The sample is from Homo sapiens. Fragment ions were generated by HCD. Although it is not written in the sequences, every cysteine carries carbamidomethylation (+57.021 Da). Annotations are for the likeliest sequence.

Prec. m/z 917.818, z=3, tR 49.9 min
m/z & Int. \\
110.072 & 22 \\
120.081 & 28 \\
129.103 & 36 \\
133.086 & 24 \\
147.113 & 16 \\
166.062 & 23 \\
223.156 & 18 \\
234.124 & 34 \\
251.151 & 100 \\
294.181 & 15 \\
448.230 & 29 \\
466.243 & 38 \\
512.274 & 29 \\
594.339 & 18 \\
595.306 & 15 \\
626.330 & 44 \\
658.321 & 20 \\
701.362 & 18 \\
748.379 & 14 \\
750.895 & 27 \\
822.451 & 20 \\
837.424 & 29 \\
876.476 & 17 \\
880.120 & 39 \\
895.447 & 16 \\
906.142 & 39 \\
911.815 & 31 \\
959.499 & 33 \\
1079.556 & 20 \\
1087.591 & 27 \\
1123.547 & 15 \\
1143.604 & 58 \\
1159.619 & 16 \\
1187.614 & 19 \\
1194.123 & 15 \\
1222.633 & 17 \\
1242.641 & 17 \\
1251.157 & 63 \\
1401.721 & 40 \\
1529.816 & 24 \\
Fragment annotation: none made
Leading candidate: none found
Precursor neutral mass: 2750.432 Da